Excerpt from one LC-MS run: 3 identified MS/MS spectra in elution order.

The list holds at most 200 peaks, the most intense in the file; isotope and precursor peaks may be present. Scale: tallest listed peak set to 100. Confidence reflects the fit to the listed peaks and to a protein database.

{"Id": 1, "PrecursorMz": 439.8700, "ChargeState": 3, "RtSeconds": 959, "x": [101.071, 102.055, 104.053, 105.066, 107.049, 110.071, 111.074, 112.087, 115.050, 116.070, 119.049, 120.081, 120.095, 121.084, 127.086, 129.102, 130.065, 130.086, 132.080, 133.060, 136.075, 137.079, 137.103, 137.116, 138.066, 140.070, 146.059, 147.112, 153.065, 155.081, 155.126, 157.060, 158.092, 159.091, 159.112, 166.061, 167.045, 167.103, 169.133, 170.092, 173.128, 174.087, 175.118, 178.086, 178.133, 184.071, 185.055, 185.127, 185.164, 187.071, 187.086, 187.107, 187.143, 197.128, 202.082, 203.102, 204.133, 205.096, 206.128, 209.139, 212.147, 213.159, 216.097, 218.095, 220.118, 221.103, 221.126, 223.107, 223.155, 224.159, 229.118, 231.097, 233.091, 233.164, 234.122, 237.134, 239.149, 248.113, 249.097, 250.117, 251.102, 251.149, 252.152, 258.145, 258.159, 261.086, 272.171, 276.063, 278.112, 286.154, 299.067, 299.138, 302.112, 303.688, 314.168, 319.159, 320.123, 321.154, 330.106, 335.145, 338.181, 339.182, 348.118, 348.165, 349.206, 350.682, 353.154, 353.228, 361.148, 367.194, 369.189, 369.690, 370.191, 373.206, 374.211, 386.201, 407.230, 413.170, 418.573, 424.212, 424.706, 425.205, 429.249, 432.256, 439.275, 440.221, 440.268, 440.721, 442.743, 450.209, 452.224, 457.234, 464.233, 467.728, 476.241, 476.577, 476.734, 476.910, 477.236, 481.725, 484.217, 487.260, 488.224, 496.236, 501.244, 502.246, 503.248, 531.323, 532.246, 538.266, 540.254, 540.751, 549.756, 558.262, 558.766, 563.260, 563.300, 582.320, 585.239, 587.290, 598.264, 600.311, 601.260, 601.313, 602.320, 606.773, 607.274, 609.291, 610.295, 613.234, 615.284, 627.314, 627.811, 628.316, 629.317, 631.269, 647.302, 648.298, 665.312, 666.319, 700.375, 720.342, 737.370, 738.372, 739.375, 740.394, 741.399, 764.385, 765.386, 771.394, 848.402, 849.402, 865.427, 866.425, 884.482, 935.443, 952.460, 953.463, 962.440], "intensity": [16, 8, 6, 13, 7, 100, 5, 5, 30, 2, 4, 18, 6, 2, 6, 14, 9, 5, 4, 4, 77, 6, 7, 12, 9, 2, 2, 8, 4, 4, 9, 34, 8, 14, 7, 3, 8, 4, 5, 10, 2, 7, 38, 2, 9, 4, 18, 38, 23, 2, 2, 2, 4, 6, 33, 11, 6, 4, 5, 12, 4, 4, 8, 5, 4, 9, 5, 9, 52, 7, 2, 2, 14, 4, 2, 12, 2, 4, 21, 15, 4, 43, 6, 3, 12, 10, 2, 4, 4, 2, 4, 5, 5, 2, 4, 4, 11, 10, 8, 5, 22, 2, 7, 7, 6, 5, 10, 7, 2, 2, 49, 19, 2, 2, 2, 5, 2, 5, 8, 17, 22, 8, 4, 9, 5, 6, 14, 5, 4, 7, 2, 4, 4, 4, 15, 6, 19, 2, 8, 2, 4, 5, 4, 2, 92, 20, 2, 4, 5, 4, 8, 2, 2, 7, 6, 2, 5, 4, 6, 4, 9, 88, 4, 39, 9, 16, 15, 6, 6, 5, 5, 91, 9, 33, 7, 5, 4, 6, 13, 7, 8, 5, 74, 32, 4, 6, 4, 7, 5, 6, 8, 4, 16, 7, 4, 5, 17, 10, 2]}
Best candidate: SNYSQHVYYR isolated at M+1
Chance of being right: 90%
Assignments: imm(H) 110.071; y3 501.244; y4 600.311; imm(Y) 136.075; y5 737.370; y5 2+ 369.189; y4 13C 601.313; y1 175.118; b2 202.082; y5 13C 738.372; y2 338.181; y6-NH3 2+ 424.706; y3 13C 502.246; y7 2+ 476.734; y5 2+ 13C 369.690; b2-NH3 185.055; y7 952.460; imm(Q) 101.071; y9-NH3 2+ 606.773; y6 865.427; y9-NH3 2+ 13C 607.274; int(NY-CO) 250.117; int(YS-H2O) 233.091; int(HV) 237.134; int(HV-CO) 209.139; y2-NH3 321.154; int(SQH) 353.154; y7 13C 953.463; y4 13C2 602.320; int(YS-CO) 223.107; y6-NH3 2+ 13C 425.205; y6-NH3 848.402; y7 2+ 13C 477.236; y1-NH3 158.092; int(SQ) 216.097; a2 174.087; y6 13C 866.425; b3-NH3 348.118; y8 2+ 558.262; imm(Y) 13C 137.079; y8 2+ 13C 558.766; int(SQH-H2O) 335.145; imm(H) 13C 111.074; y9 2+ 615.284; imm(R-NH3) 112.087; y5-NH3 720.342; y6-NH3 13C 849.402; y3-NH3 484.217; b2-H2O 184.071; int(NY) 278.112; y5 13C2 739.375; y7-H2O 2+ 467.728; int(YS) 251.102; int(HVYY) 563.260; y8-NH3 2+ 549.756; y5 2+ 13C2 370.191; y3 13C2 503.248; y2 13C 339.182; int(SQHV) 452.224

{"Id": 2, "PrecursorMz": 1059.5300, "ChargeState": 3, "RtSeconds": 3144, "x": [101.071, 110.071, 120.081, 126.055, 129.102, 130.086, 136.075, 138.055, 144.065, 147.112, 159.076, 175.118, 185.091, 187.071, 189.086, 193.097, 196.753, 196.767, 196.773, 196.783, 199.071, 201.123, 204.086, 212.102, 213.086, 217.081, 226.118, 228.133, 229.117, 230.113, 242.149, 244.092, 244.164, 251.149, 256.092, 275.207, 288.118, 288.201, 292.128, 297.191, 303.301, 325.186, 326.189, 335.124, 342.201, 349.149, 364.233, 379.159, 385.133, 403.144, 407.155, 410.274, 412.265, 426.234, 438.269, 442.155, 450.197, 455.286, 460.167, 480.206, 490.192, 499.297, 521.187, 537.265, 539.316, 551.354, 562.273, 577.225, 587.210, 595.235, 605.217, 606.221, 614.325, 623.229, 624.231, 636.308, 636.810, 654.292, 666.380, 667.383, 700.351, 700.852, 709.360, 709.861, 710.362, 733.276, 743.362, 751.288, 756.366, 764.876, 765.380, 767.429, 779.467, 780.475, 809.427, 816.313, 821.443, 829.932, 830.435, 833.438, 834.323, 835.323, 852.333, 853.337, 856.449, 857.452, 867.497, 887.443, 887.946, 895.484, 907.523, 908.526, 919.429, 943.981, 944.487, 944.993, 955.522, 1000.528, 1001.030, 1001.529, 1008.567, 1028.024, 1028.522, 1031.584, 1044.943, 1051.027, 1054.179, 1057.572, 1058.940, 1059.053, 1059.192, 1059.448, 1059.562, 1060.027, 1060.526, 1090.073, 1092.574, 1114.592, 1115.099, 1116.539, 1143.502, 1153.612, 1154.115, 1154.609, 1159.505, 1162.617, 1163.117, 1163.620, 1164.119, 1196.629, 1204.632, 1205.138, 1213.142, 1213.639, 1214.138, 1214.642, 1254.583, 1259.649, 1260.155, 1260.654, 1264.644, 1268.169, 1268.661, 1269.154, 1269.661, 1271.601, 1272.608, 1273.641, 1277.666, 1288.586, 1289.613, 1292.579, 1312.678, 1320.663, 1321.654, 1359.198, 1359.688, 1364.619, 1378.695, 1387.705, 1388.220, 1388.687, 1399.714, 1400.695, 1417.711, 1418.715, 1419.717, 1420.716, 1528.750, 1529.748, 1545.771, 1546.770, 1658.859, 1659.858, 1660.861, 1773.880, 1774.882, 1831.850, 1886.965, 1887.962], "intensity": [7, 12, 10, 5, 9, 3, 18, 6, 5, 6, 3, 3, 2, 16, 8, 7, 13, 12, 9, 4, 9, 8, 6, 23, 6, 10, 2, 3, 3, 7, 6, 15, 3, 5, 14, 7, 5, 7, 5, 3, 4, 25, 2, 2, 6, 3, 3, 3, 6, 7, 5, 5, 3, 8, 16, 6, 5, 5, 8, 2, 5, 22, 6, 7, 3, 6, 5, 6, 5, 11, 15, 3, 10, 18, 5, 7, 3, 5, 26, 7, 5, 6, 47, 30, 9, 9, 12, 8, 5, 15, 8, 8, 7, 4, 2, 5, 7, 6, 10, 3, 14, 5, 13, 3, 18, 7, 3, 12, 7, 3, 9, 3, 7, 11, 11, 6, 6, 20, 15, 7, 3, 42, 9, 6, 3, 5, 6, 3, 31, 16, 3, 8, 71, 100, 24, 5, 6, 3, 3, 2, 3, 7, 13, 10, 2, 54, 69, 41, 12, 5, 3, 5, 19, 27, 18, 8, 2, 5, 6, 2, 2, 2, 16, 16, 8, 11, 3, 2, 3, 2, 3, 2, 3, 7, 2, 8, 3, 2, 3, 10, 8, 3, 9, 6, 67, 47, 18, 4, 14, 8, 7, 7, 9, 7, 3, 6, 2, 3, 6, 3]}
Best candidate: DTGEGYQTPNIILDIQPGGNHVIEDSHKK isolated at M+1
Chance of being right: 90%
Assignments: y21 2+ 13C 1163.117; y13 1417.711; y21 2+ 1162.617; y13 2+ 709.360; y13 13C 1418.715; y21 2+ 13C2 1163.620; y13 2+ 13C 709.861; y22 2+ 13C 1213.639; int(PNIILD) 666.380; int(PNI) 325.186; int(PN) 212.102; y4 499.297; y18 2+ 1000.528; y22 2+ 1213.142; y22 2+ 13C2 1214.138; y7 856.449; y13 13C2 1419.717; imm(Y) 136.075; b6 623.229; int(PNII) 438.269; y23-NH3 2+ 13C 1269.154; y23-NH3 2+ 1268.661; int(GE) 187.071; b6-H2O 605.217; int(GEG) 244.092; y14-NH3 2+ 764.876; y18 2+ 13C 1001.030; b8-H2O 834.323; y14-NH3 1528.750; b3-H2O 256.092; b8 852.333; y21-H2O 2+ 13C 1154.115; imm(H) 110.071; y16 2+ 887.443; y21 2+ 13C3 1164.119; y6 743.362; y17 2+ 13C 944.487; a6 595.235; y17 2+ 943.981; y5 614.325; y21-H2O 2+ 13C2 1154.609; y15 2+ 13C 830.435; b2 217.081; b2-H2O 199.071; b7-H2O 733.276; y13 2+ 13C2 710.362; y15 1658.859; y1-H2O 129.102; y13-H2O 1399.714; a2 189.086; y23-NH3 2+ 13C2 1269.661; y14-NH3 2+ 13C 765.380; b7 751.288; y22 2+ 13C3 1214.642; int(TPNI) 426.234; int(LD-CO) 201.123; b5 460.167; y14-NH3 13C 1529.748; imm(Q) 101.071; int(PNIILD) 13C 667.383; y16 2+ 13C 887.946; y15 13C 1659.858; y2 275.207; y21-H2O 2+ 1153.612; y12 1320.663; y18 2+ 13C2 1001.529; y7 13C 857.452; int(QT) 230.113; y14 13C 1546.770; b4 403.144; y14 1545.771; y16 1773.880; y15 2+ 829.932; int(ILD) 342.201; y1 147.112; y13-NH3 1400.695; int(PNIIL) 551.354; y8 955.522; y17 2+ 13C2 944.993; b4-H2O 385.133; y9 1092.574; y17 1886.965; int(IQ) 242.149; b5-H2O 442.155; y13-NH3 2+ 700.852; b6 13C 624.231; y13-H2O 2+ 700.351; int(GEGY) 407.155; y22-NH3 2+ 13C 1205.138; int(TGE) 288.118; int(IILD) 455.286; int(YQ) 292.128; b8-H2O 13C 835.323; int(GYQT) 450.197; int(PGGNHV) 562.273; y13 13C3 1420.716; y1-NH3 130.086; y15 13C2 1660.861; int(LD) 229.117; int(NI) 228.133; int(TG) 159.076; y22-NH3 2+ 1204.632; b8 13C 853.337; int(GYQ) 349.149; y3 412.265; y17 13C 1887.962; precursor 3+ 1059.192; b6-H2O 13C 606.221; y25-NH3 2+ 1378.695; y23-H2O 2+ 1268.169; int(QP) 226.118; int(PNI) 13C 326.189; y16 13C 1774.882; y12 13C 1321.654

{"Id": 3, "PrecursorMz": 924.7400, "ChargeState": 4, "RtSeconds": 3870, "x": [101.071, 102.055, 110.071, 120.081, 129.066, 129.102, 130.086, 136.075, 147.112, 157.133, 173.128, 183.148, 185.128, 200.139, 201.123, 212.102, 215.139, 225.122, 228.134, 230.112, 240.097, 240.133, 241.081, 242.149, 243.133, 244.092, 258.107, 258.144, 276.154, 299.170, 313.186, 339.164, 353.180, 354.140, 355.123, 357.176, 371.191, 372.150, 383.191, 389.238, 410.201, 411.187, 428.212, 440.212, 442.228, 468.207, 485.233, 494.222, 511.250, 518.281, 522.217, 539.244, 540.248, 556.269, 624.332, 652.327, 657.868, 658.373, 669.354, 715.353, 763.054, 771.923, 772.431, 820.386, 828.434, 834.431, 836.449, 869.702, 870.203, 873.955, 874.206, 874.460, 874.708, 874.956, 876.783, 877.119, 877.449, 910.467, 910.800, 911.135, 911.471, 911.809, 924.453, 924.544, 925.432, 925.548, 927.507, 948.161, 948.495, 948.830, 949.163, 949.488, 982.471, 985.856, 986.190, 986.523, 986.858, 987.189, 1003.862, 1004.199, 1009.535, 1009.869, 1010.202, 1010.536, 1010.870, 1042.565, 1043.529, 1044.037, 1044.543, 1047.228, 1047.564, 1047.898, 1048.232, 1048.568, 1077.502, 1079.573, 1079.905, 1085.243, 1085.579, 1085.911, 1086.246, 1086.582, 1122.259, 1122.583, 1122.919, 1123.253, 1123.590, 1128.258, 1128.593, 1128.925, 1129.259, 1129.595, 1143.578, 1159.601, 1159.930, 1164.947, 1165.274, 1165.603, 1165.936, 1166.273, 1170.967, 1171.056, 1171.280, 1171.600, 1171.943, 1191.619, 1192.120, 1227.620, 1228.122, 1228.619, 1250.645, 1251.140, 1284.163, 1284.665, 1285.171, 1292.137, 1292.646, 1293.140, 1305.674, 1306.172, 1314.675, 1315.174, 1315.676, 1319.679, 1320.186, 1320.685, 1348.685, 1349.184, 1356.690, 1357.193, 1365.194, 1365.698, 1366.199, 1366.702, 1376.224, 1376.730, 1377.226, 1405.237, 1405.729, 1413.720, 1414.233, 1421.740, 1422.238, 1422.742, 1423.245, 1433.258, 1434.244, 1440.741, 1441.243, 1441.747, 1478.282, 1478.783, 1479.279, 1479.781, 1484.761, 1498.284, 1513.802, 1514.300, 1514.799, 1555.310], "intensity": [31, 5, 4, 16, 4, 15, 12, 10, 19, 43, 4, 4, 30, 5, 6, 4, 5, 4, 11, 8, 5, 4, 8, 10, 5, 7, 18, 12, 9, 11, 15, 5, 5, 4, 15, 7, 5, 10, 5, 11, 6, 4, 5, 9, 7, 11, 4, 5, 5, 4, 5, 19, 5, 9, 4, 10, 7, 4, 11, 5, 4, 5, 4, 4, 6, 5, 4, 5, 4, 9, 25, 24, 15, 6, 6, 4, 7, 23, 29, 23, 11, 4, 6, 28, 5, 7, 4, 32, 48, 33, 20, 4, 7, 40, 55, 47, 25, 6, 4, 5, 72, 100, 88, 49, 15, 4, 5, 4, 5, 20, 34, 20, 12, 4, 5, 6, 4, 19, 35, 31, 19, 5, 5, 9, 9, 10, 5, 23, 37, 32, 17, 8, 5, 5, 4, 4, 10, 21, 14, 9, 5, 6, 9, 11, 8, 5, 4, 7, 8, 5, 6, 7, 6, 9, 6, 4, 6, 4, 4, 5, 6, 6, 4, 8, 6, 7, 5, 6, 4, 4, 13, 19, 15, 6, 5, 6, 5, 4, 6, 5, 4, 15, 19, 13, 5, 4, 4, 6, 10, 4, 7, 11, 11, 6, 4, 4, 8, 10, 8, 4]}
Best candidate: ALQENLALLTQTLAEREEEVETLRGQIQELEK isolated at M+1
Chance of being right: 90%
Assignments: y26 3+ 13C 1009.869; y26 3+ 13C2 1010.202; y26 3+ 1009.535; y25 3+ 13C 986.190; y26 3+ 13C3 1010.536; y24 3+ 13C 948.495; y25 3+ 13C2 986.523; a2 157.133; y25 3+ 985.856; y29 3+ 13C 1128.593; y28 3+ 13C 1085.579; y27 3+ 13C 1047.564; y24 3+ 13C2 948.830; y29 3+ 13C2 1128.925; y24 3+ 948.161; y28 3+ 13C2 1085.911; imm(Q) 101.071; b2 185.128; y23 3+ 13C 910.800; y25 3+ 13C3 986.858; y23 3+ 13C2 911.135; y23 3+ 910.467; y29 3+ 1128.258; y27 3+ 13C2 1047.898; y24 3+ 13C3 949.163; y27 3+ 1047.228; y28 3+ 13C3 1086.246; y28 3+ 1085.243; y24 2+ 13C 1422.238; b5-NH3 539.244; y23 2+ 13C 1365.698; y1 147.112; int(QE) 258.107; y29 3+ 13C3 1129.259; y23 2+ 13C2 1366.199; y24 2+ 1421.740; y1-H2O 129.102; b3 313.186; y24 2+ 13C2 1422.742; y23 2+ 1365.194; y2-H2O 258.144; y27 3+ 13C3 1048.232; y1-NH3 130.086; y23 3+ 13C3 911.471; int(NL) 228.134; b6 669.354; y25 2+ 13C2 1479.279; int(NLA) 299.170; y3 389.238; y25 2+ 13C 1478.783; b6-NH3 652.327; y26 2+ 13C 1514.300; int(LQ) 242.149; int(QEN) 372.150; y2 276.154; b5 556.269; y26 2+ 1513.802; y26 2+ 13C2 1514.799; int(TQ) 230.112; int(ENL) 357.176; y25 2+ 1478.282; y22 3+ 13C2 877.449; int(EN) 244.092; y21 2+ 13C 1251.140; y11 2+ 657.868; b4 442.228; b24 2+ 13C 1376.730; y22 3+ 876.783; y22 2+ 1314.675; y22 2+ 13C 1315.174; y23 2+ 13C3 1366.702; y21 2+ 1250.645; y25 2+ 13C3 1479.781; int(NL-CO) 200.139; int(ENL-H2O) 339.164; y13 2+ 771.923; int(EL) 243.133; y24 2+ 13C3 1423.245; int(LQE-H2O) 353.180; y19 2+ 1143.578; b24 2+ 13C2 1377.226; int(ENLA) 428.212; b24 2+ 1376.224; imm(E) 102.055; int(LQE) 371.191; b5-NH3 13C 540.248; int(QE-H2O) 240.097; y17 2+ 13C2 1044.543; y17 2+ 1043.529; int(LT) 215.139; y22-H2O 2+ 13C 1306.172; y4 518.281; y23-NH3 2+ 1356.690; y22 3+ 13C 877.119; int(QEN-H2O) 354.140; y22 2+ 13C2 1315.676; y13 2+ 13C 772.431; int(LQEN) 485.233; y17 2+ 13C 1044.037; int(TQ-H2O) 212.102; y23-NH3 2+ 13C 1357.193; y11 2+ 13C 658.373; y14 2+ 836.449; y22-H2O 2+ 1305.674; int(EL-H2O) 225.122

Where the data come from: The analysed material came from Homo sapiens. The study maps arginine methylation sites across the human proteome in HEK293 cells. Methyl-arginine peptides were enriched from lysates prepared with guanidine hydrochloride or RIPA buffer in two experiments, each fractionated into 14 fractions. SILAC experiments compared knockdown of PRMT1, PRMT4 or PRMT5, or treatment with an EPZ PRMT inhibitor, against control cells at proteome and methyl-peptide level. Sample conditions: strain: HEK293; material: cells; extract: total proteome; method: SILAC labelling; fraction: 09. The digesting enzyme was trypsin. Fragmentation was carried out by HCD.